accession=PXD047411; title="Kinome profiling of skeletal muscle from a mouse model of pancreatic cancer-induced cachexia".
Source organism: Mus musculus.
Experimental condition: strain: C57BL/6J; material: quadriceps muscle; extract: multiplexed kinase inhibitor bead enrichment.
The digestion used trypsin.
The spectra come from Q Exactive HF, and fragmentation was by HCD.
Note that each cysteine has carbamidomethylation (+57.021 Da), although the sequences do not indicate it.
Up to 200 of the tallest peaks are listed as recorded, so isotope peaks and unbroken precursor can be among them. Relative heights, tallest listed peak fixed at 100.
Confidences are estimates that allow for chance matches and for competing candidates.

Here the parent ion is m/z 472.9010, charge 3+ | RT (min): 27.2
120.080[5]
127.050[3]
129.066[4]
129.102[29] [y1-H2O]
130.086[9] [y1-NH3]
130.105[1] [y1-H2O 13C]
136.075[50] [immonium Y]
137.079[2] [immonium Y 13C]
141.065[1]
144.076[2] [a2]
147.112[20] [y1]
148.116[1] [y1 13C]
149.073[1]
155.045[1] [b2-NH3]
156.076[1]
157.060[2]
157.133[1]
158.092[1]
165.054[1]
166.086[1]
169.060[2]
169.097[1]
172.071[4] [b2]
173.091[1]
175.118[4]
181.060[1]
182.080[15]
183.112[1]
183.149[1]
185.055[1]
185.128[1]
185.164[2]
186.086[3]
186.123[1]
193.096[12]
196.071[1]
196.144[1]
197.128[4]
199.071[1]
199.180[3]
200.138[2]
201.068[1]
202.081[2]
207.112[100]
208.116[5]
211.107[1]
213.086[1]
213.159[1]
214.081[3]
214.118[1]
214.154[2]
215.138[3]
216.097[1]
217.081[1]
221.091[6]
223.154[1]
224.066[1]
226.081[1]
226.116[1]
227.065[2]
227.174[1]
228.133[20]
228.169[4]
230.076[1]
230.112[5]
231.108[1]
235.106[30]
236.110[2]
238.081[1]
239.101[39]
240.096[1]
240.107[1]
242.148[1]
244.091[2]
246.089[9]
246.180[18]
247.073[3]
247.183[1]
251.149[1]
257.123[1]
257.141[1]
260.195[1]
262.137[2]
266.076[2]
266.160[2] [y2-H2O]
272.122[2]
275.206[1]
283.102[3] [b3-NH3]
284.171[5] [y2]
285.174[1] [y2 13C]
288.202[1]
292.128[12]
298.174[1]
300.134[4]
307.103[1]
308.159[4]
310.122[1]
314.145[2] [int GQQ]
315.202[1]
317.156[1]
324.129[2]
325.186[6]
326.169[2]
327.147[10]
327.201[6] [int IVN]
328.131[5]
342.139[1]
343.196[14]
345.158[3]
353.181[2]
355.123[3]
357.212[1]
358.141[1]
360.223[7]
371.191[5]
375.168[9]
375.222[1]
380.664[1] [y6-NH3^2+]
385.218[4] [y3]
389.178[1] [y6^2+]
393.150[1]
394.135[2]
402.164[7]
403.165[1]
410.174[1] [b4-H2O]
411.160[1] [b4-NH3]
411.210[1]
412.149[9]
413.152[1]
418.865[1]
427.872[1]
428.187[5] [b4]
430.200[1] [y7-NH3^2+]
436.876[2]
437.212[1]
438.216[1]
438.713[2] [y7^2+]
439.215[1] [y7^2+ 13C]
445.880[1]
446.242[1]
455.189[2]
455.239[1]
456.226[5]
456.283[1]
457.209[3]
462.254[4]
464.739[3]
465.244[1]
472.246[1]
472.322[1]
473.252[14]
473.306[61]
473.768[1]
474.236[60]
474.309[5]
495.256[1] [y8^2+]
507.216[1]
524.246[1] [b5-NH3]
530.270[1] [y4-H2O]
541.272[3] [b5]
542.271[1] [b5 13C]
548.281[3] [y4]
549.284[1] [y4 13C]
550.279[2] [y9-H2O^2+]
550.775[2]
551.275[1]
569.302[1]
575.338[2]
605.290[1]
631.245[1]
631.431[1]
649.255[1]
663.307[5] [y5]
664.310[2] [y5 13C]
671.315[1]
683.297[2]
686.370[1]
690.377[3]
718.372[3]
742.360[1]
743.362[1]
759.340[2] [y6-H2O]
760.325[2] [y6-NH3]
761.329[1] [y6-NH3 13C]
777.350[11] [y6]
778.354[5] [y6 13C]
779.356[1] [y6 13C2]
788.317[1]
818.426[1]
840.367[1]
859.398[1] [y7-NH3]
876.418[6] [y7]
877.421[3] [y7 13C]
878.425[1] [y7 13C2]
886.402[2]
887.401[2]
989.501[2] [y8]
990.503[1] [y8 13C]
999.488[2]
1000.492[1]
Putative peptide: NGQQIVNDYTHK
Match probability: 0.99
Other candidates: n/a
Mods: none | Formula: C60H93N19O21 | Calculated mass: 1415.6793 Da | Precursor mass error: +1.3 ppm | Share of listed intensity explained: 23% | Bond coverage: 9 of 11 | Neutral mass: 1415.681 Da